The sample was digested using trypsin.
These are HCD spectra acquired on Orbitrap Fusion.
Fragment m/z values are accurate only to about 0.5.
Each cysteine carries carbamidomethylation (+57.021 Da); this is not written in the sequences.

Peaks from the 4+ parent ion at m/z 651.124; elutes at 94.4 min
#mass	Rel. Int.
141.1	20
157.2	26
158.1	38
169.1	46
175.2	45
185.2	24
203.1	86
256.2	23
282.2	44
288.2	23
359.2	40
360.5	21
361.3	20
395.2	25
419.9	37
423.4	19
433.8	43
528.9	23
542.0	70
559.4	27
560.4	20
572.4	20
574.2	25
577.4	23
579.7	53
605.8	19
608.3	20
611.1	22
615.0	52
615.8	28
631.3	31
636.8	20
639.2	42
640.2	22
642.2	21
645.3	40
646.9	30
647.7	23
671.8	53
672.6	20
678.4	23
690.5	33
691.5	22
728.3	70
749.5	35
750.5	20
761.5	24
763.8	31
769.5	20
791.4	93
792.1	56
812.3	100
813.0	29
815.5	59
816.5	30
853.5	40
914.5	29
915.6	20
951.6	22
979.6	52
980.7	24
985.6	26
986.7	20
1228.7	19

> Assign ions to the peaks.
| m/z | ion |
|---|---|
| 175.2 | y1 |
| 678.4 | y5 |
| 815.5 | y6 |
| 914.5 | y7 |
| 985.6 | y8 |
| 528.9 | y9²⁺ |
| 1228.7 | y11 |
| 615.0 | y11²⁺ |
| 671.8 | y12²⁺ |
| 728.3 | y13²⁺ |
| 763.8 | y14²⁺ |
| 812.3 | y15²⁺ |
| 542.0 | y15³⁺ |
| 791.4 | y22³⁺ |
| 769.5 | b7 |
| 433.8 | b8²⁺ |
| 979.6 | b9 |
| 631.3 | b12²⁺ |
| 642.2 | b19³⁺ |
| 157.2 | y1-H2O |
| 203.1 | a2 |
| 951.6 | a9 |
| 288.2 | y2 or b3 |
| 579.7 | y16³⁺ or y10²⁺ |
| 646.9 | p-H2O⁴⁺ |
| 816.5 | y6 13C |
| 915.6 | y7 13C |
| 980.7 | b9 13C |
| 986.7 | y8 13C |

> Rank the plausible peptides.
MVGPDRIPIPALLATAAVHNYLIR [near certain, 99%]

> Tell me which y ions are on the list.
y1, y5, y6, y7, y8, y9, y11, y12, y13, y14, y15 and y22.

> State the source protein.
Glutamate synthase [NADPH] large chain (gltB, A0AAX3WCW4), residues 666 to 689; the same sequence is also encoded elsewhere (other genes: 2).

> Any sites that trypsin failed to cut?
The count is 1, after R6.